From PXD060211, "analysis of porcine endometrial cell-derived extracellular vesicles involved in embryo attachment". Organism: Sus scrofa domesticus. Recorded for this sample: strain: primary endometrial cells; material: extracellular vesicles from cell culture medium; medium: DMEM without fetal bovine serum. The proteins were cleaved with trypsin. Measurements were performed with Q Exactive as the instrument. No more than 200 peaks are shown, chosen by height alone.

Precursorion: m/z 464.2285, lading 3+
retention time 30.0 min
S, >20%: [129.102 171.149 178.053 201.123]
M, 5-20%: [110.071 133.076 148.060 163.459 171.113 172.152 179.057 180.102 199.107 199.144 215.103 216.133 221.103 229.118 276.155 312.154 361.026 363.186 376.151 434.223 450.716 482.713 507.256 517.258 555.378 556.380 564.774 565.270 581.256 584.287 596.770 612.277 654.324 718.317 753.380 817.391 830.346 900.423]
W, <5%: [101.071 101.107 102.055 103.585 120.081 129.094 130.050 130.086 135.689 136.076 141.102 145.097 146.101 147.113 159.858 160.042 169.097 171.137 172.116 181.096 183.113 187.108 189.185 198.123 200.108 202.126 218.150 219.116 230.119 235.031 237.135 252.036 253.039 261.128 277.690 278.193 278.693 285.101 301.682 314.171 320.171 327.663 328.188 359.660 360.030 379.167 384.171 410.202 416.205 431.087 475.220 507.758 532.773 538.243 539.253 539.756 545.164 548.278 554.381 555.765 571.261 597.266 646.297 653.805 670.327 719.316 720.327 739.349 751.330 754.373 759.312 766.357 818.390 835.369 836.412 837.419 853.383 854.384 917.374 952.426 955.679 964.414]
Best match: VVDLM[+15.9949]VHM[+15.9949]ASKE (very strong, 99%)
Modifications: oxidation on M5 and oxidation on M8
Error: +0.3 ppm
Observed mass: 1389.664 Da
Residues the ladder does not order: none
Explained peaks:
  101.107 imm. K
  102.055 imm. E
  110.071 imm. H
  130.050 y1-H2O
  148.060 y1
  171.149 a2
  172.152 a2 isotope
  199.144 b2
  276.155 y2
  314.171 b3
  327.663 y6-CH4SO^2
  328.188 int VDL
  359.660 y6^2
  363.186 y3
  376.151 int DLM[+15.9949]
  384.171 int M[+15.9949]VH
  416.205 y4-H2O
  434.223 y4
  450.716 y8-CH4SO^2
  475.220 int VDLM[+15.9949]
  482.713 y8^2
  507.256 y9-CH4SO^2
  507.758 y9-CH4SO^2 isotope
  517.258 y5-CH4SO
  539.253 y9^2
  539.756 y9^2 isotope
  564.774 y10-CH4SO^2
  581.256 y5
  596.770 y10^2
  597.266 y10^2 isotope
  646.297 y11^2
  718.317 y6
  719.316 y6 isotope
  817.391 y7
  818.390 y7 isotope
  900.423 y8-CH4SO
  964.414 y8